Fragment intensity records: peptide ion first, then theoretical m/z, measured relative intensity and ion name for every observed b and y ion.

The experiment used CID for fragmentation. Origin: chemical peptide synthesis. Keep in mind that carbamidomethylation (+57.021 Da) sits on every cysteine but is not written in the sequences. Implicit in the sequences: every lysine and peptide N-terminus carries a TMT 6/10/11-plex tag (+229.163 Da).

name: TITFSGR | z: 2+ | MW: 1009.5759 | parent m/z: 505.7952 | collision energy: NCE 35
Ion m/z & norm. int. & label \\
175.119 & 549 & y1+ \\
232.140 & 70 & y2+ \\
284.148 & 100 & y5++ \\
319.172 & 140 & y3+ \\
331.218 & 509 & b1+ \\
340.690 & 10 & y6++ \\
444.302 & 639 & b2+ \\
466.241 & 350 & y4+ \\
545.350 & 769 & b3+ \\
567.289 & 639 & y5+ \\
680.373 & 999 & y6+ \\
692.418 & 789 & b4+ \\
779.450 & 869 & b5+ \\
836.472 & 849 & b6+ \\

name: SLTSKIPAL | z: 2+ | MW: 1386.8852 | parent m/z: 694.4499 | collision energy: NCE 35
Ion m/z & norm. int. & label \\
300.192 & 40 & y3+ \\
317.202 & 40 & b1+ \\
430.286 & 40 & b2+ \\
479.810 & 20 & y7++ \\
488.316 & 500 & b5++ \\
531.334 & 310 & b3+ \\
544.858 & 999 & b6++ \\
593.384 & 50 & b7++ \\
618.366 & 20 & b4+ \\
628.903 & 320 & b8++ \\
770.534 & 20 & y5+ \\
857.566 & 50 & y6+ \\
958.613 & 70 & y7+ \\
975.624 & 50 & b5+ \\
1071.698 & 40 & y8+ \\
1088.708 & 110 & b6+ \\

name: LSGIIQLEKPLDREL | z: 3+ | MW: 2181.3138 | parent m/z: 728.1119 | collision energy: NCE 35
Ion m/z & norm. int. & label \\
343.254 & 84 & b1+ \\
371.708 & 11 & y6++ \\
417.246 & 358 & y3+ \\
430.286 & 42 & b2+ \\
487.308 & 105 & b3+ \\
532.273 & 189 & y4+ \\
550.337 & 347 & y7++ \\
600.392 & 221 & b4+ \\
614.859 & 168 & y8++ \\
645.357 & 42 & y5+ \\
671.401 & 610 & y9++ \\
713.476 & 210 & b5+ \\
720.963 & 168 & b9++ \\
735.430 & 21 & y10++ \\
742.409 & 179 & y6+ \\
769.490 & 42 & b10++ \\
791.972 & 42 & y11++ \\
826.032 & 179 & b11++ \\
841.534 & 168 & b6+ \\
848.514 & 21 & y12++ \\
877.025 & 74 & y13++ \\
883.545 & 999 & b12++ \\
920.541 & 294 & y14++ \\
954.619 & 74 & b7+ \\
1083.661 & 221 & b8+ \\
1099.667 & 53 & y7+ \\
1228.710 & 21 & y8+ \\
1341.794 & 21 & y9+ \\